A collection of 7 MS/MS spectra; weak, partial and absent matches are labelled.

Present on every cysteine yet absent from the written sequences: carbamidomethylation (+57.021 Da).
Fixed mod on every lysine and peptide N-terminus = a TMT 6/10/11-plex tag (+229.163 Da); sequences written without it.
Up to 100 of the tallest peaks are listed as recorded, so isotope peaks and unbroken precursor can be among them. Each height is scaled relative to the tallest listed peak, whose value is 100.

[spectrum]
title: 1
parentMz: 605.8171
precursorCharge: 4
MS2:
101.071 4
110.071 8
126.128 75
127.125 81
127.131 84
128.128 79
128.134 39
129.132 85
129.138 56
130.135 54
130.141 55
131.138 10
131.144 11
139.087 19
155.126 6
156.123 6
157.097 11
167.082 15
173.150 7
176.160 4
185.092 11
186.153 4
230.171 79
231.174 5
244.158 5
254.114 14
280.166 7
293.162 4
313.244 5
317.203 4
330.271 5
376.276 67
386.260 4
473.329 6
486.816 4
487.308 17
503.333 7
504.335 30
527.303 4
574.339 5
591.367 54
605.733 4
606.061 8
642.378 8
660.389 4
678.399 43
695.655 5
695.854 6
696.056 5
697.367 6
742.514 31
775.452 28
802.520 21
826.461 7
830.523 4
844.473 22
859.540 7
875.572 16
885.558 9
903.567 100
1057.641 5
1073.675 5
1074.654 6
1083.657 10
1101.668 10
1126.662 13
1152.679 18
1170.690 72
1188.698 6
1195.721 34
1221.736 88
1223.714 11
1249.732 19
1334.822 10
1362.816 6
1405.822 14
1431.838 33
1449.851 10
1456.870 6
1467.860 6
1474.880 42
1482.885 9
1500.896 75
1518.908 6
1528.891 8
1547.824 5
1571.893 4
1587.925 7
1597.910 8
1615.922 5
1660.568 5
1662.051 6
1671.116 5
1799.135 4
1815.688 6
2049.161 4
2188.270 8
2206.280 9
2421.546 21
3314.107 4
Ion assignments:
- 376.276: y1+
- 504.335: y2+
- 591.367: y3+
- 678.399: y4+
- 775.452: y5+
- 317.203: b1+
- 802.520: b3+
- 903.567: b4+
- 1101.668: b6+
- 487.308: y2-NH3+
- 244.158: y2-NH3++
- 574.339: y3-NH3+
- 660.389: y4-H2O+
- 844.473: y6-H3PO4+
- 885.558: b4-H2O+
- 1083.657: b6-H2O+
- 1170.690: b7-H3PO4+
- 1547.824: b10-H3PO4+
- 875.572: a4+
- 1073.675: a6+
- 101.071: immonium Q
- 230.171: tag ion
- 126.128: tag reporter
- 127.125: tag reporter
- 127.131: tag reporter
- 128.128: tag reporter
- 128.134: tag reporter
- 129.132: tag reporter
- 129.138: tag reporter
- 130.135: tag reporter
- 130.141: tag reporter
- 131.138: tag reporter
- 131.144: tag reporter
- 231.174: tag ion iso1
Interpretation: SQKTPTS[Phospho]PLS[Phospho]PSSQK (confident)
Error: +1.0 ppm | Bond coverage: 9 of 14 | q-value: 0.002 | Precursor neutral mass: 2419.239 Da

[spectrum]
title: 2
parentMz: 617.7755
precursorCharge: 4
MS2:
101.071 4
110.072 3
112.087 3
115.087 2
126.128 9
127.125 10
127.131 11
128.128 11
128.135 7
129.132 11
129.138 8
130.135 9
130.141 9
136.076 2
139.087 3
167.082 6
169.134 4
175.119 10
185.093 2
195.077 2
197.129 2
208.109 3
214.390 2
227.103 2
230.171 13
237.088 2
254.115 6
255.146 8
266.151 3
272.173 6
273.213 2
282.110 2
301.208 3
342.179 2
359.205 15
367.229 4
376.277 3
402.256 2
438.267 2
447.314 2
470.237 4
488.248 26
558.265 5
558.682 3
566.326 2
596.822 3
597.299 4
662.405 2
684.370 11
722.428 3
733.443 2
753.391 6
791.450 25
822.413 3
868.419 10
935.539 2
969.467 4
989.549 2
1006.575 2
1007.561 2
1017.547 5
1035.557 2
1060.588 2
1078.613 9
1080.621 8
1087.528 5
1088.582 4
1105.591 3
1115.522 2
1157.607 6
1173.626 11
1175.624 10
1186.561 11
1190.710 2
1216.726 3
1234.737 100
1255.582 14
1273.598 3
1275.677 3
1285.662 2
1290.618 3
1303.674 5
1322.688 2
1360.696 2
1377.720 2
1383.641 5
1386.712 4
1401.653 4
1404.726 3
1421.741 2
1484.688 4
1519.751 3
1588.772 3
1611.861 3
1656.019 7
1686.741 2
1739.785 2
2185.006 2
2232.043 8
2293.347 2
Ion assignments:
- 175.119: y1+
- 272.173: y2+
- 359.205: y3+
- 488.248: y4+
- 684.370: y6+
- 367.229: b1+
- 438.267: b2+
- 566.326: b3+
- 722.428: b4+
- 1115.522: b7+
- 558.265: b7++
- 1186.561: b8+
- 1273.598: b9+
- 1401.653: b10+
- 255.146: y2-NH3+
- 342.179: y3-NH3+
- 470.237: y4-H2O+
- 753.391: y7-H3PO4+
- 868.419: y8-H3PO4+
- 791.450: b5-H3PO4+
- 1017.547: b7-H3PO4+
- 1088.582: b8-H3PO4+
- 1175.624: b9-H3PO4+
- 1255.582: b9-H2O+
- 1303.674: b10-H3PO4+
- 1383.641: b10-H2O+
- 1404.726: b11-H3PO4+
- 1484.688: b11-H2O+
- 1519.751: b12-H3PO4+
- 1686.741: b13-H3PO4+
- 1087.528: a7+
- 167.082: SP-H2O internal
- 169.134: PV-CO internal
- 185.093: SP internal
- 197.129: PV internal
- 227.103: PE internal
- 101.071: immonium Q
- 110.072: immonium H
- 112.087: immonium R-NH3
- 230.171: tag ion
- 126.128: tag reporter
- 127.125: tag reporter
- 127.131: tag reporter
- 128.128: tag reporter
- 128.135: tag reporter
- 129.132: tag reporter
- 129.138: tag reporter
- 130.135: tag reporter
- 130.141: tag reporter
Interpretation: HAQRS[Phospho]PEASQTDS[Phospho]PVESPR (confident)
Error: -0.2 ppm | Bond coverage: 13 of 18 | Precursor neutral mass: 2467.073 Da

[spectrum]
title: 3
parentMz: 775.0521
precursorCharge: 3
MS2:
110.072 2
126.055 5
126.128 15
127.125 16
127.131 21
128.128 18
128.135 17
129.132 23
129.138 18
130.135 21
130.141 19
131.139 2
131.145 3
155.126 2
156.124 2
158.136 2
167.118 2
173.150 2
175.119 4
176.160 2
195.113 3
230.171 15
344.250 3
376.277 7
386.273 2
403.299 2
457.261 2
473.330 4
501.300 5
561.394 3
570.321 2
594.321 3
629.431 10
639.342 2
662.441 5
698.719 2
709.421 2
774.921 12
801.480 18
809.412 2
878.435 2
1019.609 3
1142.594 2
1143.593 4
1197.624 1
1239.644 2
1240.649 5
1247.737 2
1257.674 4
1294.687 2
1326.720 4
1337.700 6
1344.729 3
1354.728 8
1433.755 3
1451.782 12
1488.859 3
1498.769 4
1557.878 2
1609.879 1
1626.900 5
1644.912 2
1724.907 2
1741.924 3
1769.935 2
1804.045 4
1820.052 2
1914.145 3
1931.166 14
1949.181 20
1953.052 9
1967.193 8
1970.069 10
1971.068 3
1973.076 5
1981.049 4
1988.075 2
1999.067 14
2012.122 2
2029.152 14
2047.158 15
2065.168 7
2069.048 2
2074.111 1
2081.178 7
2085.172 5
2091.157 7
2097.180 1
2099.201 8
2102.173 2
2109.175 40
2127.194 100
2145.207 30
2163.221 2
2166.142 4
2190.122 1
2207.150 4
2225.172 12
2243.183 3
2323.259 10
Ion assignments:
- 376.277: y1+
- 473.330: y2+
- 629.431: y3+
- 801.480: y5+
- 1488.859: y10+
- 386.273: b1+
- 501.300: b2+
- 1557.878: y11-H3PO4+
- 570.321: b3-H3PO4+
- 230.171: tag ion
- 126.128: tag reporter
- 127.125: tag reporter
- 127.131: tag reporter
- 128.128: tag reporter
- 128.135: tag reporter
- 129.132: tag reporter
- 129.138: tag reporter
- 130.135: tag reporter
- 130.141: tag reporter
- 131.139: tag reporter
- 131.145: tag reporter
Interpretation: RDS[Phospho]S[Phospho]GGTKDGDRPK (leaning) / RDS[Phospho]SGGT[Phospho]KDGDRPK (doubtful)
Precursor neutral mass: 2322.134 Da

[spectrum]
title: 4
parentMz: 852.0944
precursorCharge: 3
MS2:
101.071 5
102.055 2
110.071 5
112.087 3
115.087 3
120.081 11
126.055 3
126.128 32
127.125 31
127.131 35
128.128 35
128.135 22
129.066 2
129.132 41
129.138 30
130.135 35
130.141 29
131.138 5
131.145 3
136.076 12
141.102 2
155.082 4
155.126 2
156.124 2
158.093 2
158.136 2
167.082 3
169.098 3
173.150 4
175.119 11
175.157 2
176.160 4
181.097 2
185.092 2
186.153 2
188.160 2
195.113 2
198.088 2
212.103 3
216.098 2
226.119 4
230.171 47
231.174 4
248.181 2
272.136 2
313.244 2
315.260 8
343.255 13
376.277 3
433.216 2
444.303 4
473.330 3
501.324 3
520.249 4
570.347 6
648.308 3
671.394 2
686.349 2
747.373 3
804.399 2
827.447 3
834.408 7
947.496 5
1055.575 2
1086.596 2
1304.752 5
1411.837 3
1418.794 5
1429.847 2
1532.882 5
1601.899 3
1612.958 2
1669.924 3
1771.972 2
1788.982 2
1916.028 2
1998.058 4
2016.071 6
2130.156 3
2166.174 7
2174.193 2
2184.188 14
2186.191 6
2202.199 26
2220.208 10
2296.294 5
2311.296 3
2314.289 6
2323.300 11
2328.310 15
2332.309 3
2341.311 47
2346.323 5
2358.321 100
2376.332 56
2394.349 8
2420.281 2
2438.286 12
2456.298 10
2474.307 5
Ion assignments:
- 175.119: y1+
- 433.216: y4+
- 520.249: y5+
- 648.308: y6+
- 747.373: y7+
- 834.408: y8+
- 947.496: y9+
- 1304.752: y10+
- 1418.794: y11+
- 343.255: b1+
- 444.303: b2+
- 501.324: b3+
- 804.399: b10++
- 158.093: y1-NH3+
- 272.136: y2-NH3+
- 1601.899: y13-NH3+
- 1788.982: y15-H3PO4+
- 570.347: b4-H3PO4+
- 671.394: b5-H3PO4+
- 315.260: a1+
- 473.330: a3+
- 101.071: immonium Q
- 112.087: immonium R-NH3
- 230.171: tag ion
- 126.128: tag reporter
- 127.125: tag reporter
- 127.131: tag reporter
- 128.128: tag reporter
- 128.135: tag reporter
- 129.132: tag reporter
- 129.138: tag reporter
- 130.135: tag reporter
- 130.141: tag reporter
- 131.138: tag reporter
- 131.145: tag reporter
- 231.174: tag ion iso1
Interpretation: LTGS[Phospho]TS[Phospho]SLNKLSVQSSGNR (tentative) / LTGS[Phospho]TSS[Phospho]LNKLSVQSSGNR (doubtful)
Precursor neutral mass: 2553.261 Da

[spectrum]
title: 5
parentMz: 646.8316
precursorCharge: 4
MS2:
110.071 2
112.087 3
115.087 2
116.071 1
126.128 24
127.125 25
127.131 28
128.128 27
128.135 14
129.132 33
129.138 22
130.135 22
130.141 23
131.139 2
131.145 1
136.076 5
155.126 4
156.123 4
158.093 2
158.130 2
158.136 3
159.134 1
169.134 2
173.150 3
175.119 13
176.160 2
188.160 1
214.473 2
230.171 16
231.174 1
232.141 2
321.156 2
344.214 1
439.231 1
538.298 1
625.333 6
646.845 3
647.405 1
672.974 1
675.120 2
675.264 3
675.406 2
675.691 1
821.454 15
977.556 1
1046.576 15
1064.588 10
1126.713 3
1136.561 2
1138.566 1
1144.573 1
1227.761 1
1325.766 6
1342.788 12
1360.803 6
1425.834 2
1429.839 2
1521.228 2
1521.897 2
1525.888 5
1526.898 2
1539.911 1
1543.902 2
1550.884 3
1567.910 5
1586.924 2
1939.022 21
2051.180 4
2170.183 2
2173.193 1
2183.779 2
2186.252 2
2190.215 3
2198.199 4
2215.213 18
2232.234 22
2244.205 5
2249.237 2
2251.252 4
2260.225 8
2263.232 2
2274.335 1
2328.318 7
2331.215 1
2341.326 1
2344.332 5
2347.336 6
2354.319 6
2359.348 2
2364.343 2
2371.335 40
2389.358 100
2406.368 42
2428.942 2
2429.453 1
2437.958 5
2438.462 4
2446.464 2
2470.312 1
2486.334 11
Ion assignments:
- 175.119: y1+
- 439.231: y3+
- 538.298: y4+
- 625.333: y5+
- 821.454: y7+
- 977.556: y8+
- 158.093: y1-NH3+
- 321.156: y2-NH3+
- 1046.576: y9-H3PO4+
- 1126.713: b6-H3PO4+
- 1227.761: b7-H3PO4+
- 1342.788: b8-H3PO4+
- 112.087: immonium R-NH3
- 136.076: immonium Y
- 230.171: tag ion
- 126.128: tag reporter
- 127.125: tag reporter
- 127.131: tag reporter
- 128.128: tag reporter
- 128.135: tag reporter
- 129.132: tag reporter
- 129.138: tag reporter
- 130.135: tag reporter
- 130.141: tag reporter
- 131.139: tag reporter
- 131.145: tag reporter
- 231.174: tag ion iso1
Interpretation: LSKRNS[Phospho]TDS[Phospho]RPVSVTYR (leaning) / LS[Phospho]KRNSTDS[Phospho]RPVSVTYR (doubtful)
Precursor neutral mass: 2583.297 Da

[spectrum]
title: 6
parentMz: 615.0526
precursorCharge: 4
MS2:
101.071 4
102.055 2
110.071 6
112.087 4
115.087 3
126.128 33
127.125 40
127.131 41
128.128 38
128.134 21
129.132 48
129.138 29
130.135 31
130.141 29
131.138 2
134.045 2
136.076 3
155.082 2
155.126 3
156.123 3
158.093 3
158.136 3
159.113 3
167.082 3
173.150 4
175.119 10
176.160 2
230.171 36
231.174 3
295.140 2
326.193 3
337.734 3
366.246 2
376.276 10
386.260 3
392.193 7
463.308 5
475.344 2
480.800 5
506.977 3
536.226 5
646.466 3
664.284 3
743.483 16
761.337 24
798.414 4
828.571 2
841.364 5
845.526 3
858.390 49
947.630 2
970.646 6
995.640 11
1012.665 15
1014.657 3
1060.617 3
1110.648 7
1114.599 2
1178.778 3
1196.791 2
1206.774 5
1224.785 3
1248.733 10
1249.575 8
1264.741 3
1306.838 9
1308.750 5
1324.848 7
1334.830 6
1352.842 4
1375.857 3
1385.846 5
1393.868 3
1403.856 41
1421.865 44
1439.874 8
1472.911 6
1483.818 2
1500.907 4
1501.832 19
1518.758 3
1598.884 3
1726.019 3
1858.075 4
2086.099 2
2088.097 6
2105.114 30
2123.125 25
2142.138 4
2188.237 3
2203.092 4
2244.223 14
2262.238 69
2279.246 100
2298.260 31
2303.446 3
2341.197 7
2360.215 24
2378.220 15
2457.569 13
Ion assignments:
- 175.119: y1+
- 536.226: y4+
- 664.284: y5+
- 761.337: y6+
- 858.390: y7+
- 337.734: b2++
- 1110.648: b5+
- 158.093: y1-NH3+
- 841.364: y7-NH3+
- 1249.575: y11-H3PO4+
- 1518.758: y13-H3PO4+
- 743.483: b3-H3PO4+
- 1012.665: b5-H3PO4+
- 1206.774: b7-H3PO4+
- 1334.830: b8-H3PO4+
- 1501.832: b9-H3PO4+
- 1598.884: b10-H3PO4+
- 646.466: a2+
- 101.071: immonium Q
- 112.087: immonium R-NH3
- 230.171: tag ion
- 126.128: tag reporter
- 127.125: tag reporter
- 127.131: tag reporter
- 128.128: tag reporter
- 128.134: tag reporter
- 129.132: tag reporter
- 129.138: tag reporter
- 130.135: tag reporter
- 130.141: tag reporter
- 131.138: tag reporter
- 231.174: tag ion iso1
Interpretation: SKS[Phospho]IRPPQS[Phospho]PPQNCSR (fairly confident) / S[Phospho]KSIRPPQS[Phospho]PPQNCSR (doubtful)
Error: +0.4 ppm | Bond coverage: 7 of 15 | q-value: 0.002 | Precursor neutral mass: 2456.181 Da

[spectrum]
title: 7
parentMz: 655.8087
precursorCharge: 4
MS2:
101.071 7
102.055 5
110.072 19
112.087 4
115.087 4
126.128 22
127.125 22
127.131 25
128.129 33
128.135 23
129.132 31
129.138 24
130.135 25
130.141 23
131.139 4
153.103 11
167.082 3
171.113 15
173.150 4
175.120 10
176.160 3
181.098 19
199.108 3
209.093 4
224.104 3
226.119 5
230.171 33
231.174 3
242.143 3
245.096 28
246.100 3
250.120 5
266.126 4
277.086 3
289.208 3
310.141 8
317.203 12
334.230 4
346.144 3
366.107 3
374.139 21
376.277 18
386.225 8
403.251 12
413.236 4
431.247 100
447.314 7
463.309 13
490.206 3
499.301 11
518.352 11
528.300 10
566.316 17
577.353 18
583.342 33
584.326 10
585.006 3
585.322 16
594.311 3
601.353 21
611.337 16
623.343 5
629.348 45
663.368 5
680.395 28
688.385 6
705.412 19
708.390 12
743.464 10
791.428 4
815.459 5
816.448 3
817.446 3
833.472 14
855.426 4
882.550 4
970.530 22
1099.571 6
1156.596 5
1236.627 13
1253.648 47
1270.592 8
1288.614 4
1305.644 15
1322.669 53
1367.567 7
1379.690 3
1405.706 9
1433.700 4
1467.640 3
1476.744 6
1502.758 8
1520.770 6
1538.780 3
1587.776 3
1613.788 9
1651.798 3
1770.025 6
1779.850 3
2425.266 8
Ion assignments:
- 376.277: y1+
- 463.309: y2+
- 577.353: y3+
- 705.412: y4+
- 833.472: y5+
- 970.530: y6+
- 1099.571: y7+
- 1156.596: y8+
- 1253.648: y9+
- 317.203: b1+
- 431.247: b2+
- 528.300: b3+
- 629.348: b4+
- 688.385: y4-NH3+
- 815.459: y5-H2O+
- 816.448: y5-NH3+
- 1236.627: y9-NH3+
- 1322.669: y10-H3PO4+
- 1520.770: y12-H3PO4+
- 413.236: b2-H2O+
- 611.337: b4-H2O+
- 708.390: b5-H2O+
- 855.426: b6-H2O+
- 289.208: a1+
- 403.251: a2+
- 601.353: a4+
- 171.113: PT-CO internal
- 181.098: PT-H2O internal
- 199.108: PT internal
- 245.096: PM[Oxidation] internal
- 266.126: HQ internal
- 277.086: M[Oxidation]E internal
- 346.144: TPM[Oxidation] internal
- 366.107: PTS[Phospho] internal
- 374.139: PM[Oxidation]E internal
- 101.071: immonium Q
- 102.055: immonium E
- 110.072: immonium H
- 230.171: tag ion
- 126.128: tag reporter
- 127.125: tag reporter
- 127.131: tag reporter
- 128.129: tag reporter
- 128.135: tag reporter
- 129.132: tag reporter
- 129.138: tag reporter
- 130.135: tag reporter
- 130.141: tag reporter
- 131.139: tag reporter
- 231.174: tag ion iso1
- 246.100: PM[Oxidation] internal iso1
- 817.446: y5-NH3+ iso1
Interpretation: SNPTPM[Oxidation]EPTS[Phospho]PGEHQQNSK (leaning) / SNPTPM[Oxidation]EPT[Phospho]SPGEHQQNSK (doubtful)
Precursor neutral mass: 2619.206 Da

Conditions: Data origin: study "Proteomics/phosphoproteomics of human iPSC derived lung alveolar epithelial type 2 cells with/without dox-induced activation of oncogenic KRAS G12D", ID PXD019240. The sample material stems from Homo sapiens. Enzyme: trypsin. Measurements were performed with Q Exactive HF-X as the instrument. Charge deconvolution was applied to those fragments whose charge was readable.